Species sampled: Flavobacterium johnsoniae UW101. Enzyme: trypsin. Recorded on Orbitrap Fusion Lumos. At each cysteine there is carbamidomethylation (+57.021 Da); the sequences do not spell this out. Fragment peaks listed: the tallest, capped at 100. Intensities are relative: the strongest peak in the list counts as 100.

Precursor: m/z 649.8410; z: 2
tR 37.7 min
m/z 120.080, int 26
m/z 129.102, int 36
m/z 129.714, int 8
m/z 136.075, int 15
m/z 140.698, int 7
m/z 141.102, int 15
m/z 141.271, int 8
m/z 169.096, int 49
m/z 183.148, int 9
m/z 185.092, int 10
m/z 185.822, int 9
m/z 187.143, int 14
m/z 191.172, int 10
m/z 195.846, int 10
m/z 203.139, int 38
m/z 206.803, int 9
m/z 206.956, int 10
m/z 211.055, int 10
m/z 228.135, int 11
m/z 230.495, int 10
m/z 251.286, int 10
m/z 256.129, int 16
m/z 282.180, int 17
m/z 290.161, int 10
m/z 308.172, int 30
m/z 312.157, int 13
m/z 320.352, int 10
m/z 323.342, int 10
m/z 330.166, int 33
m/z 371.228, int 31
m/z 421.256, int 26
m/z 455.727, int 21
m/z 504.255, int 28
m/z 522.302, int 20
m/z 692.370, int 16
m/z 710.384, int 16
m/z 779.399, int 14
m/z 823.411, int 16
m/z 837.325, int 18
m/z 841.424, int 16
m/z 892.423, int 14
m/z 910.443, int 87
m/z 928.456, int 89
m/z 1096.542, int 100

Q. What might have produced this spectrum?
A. GIHLTSTMSPAIA
Est. probability: 99%
Competing matches: n/a

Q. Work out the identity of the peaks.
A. 141.102: PA-CO internal; 169.096: PA internal; 185.092: SP internal; 203.139: y2; 256.129: SPA internal; 282.180: PAI internal; 290.161: b3-H2O; 308.172: b3; 371.228: y4; 421.256: b4; 455.727: b9-H2O^2; 504.255: b10-H2O^2; 522.302: b5; 692.370: b7-H2O; 710.384: b7; 823.411: b8-H2O; 841.424: b8; 910.443: b9-H2O; 928.456: b9; 1096.542: b11

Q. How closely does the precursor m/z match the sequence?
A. m/z calculated: 649.8423. Resulting error: -2.0 ppm.

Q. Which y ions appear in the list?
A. y2 and y4.

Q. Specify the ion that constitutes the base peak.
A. You are looking at b11 at m/z 1096.542, which corresponds to the first 11 residues (GIHLTSTMSPA), charge 1+.